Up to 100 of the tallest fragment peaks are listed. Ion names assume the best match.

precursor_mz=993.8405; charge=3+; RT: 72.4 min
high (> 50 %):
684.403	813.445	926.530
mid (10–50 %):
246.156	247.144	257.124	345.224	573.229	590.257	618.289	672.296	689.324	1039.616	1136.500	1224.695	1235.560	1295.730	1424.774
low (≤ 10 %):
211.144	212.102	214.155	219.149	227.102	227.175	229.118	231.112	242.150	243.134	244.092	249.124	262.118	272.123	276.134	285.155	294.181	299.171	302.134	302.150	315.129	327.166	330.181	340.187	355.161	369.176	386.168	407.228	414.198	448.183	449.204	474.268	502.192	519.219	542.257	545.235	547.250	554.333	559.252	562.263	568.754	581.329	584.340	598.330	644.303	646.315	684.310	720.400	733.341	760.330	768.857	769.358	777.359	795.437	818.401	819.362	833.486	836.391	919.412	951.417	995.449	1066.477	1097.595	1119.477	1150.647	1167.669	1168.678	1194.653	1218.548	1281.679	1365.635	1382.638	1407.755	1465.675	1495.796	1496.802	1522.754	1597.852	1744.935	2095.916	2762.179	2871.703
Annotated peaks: internal-PI = 211.144, internal-QL-CO = 214.155, internal-VF-CO = 219.149, internal-EP = 227.102, internal-LL = 227.175, internal-EV = 229.118, internal-FT-H2O = 231.112, internal-QL = 242.150, internal-LE = 243.134, internal-NE = 244.092, y2 = 246.156, internal-VF = 247.144, internal-FT = 249.124, internal-AGQ = 257.124, internal-FN = 262.118, internal-AEA = 272.123, b3 = 276.134, internal-NAV = 285.155, y5^2 = 294.181, internal-GQL = 299.171, internal-TAE = 302.134, internal-NEA = 315.129, internal-LEP = 340.187, y3 = 345.224, internal-EAGQ = 386.168, y7^2 = 407.228, internal-NEAV = 414.198, internal-GFNE = 448.183, internal-FTAE = 449.204, y4 = 474.268, b5-NH3 = 502.192, b5 = 519.219, a6 = 562.263, b6-NH3 = 573.229, y10^2 = 584.340, b6 = 590.257, b7-NH3 = 672.296, y6 = 684.403, b7 = 689.324, y7-H2O = 795.437, y7 = 813.445, b8-NH3 = 819.362, b8 = 836.391, y8 = 926.530, b9 = 951.417, y9 = 1039.616, b11-NH3 = 1119.477, b11 = 1136.500, y10-NH3 = 1150.647, y10 = 1167.669, y10 isotope = 1168.678, b12-NH3 = 1218.548, y11 = 1224.695, b12 = 1235.560, y12 = 1295.730, b13 = 1382.638, y13-NH3 = 1407.755, y13 = 1424.774, b14-H2O = 1465.675
Ranking:
1. AGFNEAVFDNAVFTAEAGQLLEPIEVAR selected as M+1: fairly high, 90%
Modifications: none | Formula: C134H204N34O43 | Theoretical neutral mass: 2977.4822 Da | Share of listed intensity explained: 81% | Bonds covered: 21 of 27 | Taxon: Acetivibrio thermocellus | Order not fixed by the main ion series: A1-F3, N4-E5, N10-A11, T14-A15, A27-R28

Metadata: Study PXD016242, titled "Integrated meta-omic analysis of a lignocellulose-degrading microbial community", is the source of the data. Sample conditions: organism: SEM1b microbial consortium (Ruminiclostridium thermocellum, Coprothermobacter proteolyticus, Methanothermobacter thermautotrophicus and others); material: cells from culture; medium: spruce cellulose medium; time: 23 h. Digest: trypsin. MS2 spectra: HCD, acquired on Q Exactive.